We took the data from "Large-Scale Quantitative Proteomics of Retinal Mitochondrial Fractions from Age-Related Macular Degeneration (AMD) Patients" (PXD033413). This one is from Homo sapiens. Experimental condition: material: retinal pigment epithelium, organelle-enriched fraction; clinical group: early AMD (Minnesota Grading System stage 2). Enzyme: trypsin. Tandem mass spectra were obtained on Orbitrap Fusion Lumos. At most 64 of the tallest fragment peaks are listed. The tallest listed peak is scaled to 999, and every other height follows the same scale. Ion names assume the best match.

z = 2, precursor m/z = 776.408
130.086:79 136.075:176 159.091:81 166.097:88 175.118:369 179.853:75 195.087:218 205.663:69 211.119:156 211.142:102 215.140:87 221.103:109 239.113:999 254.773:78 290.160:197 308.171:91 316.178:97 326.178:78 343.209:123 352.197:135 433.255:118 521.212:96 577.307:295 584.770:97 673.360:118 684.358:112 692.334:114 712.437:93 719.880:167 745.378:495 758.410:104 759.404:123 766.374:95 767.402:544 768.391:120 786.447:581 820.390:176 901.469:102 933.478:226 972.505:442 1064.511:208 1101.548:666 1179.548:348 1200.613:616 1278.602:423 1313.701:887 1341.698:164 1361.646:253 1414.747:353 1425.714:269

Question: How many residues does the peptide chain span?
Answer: 14 residues.

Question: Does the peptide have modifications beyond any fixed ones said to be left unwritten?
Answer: No, there is none to report.

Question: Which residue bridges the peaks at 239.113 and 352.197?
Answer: The interval measures 113.084 and matches leucine or isoleucine (L/I), residue mass 113.084.

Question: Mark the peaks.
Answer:
175.118,y1+
673.360,y6+
786.447,y7+
901.469,y8+
972.505,y9+
1101.548,y10+
1200.613,y11+
1313.701,y12+
1414.747,y13+
239.113,b2+
352.197,b3+
766.374,b7+
221.103,b2-H2O+
433.255,b4-H2O+
211.119,a2+
767.402,p-H2O++
215.140,TL internal

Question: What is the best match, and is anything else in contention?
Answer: HTLVEADIGIQAER 0.99

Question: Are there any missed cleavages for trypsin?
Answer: None present.

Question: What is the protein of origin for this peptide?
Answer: Spectrin beta chain, non-erythrocytic 1 (SPTBN1, Q01082), residues 570 to 583.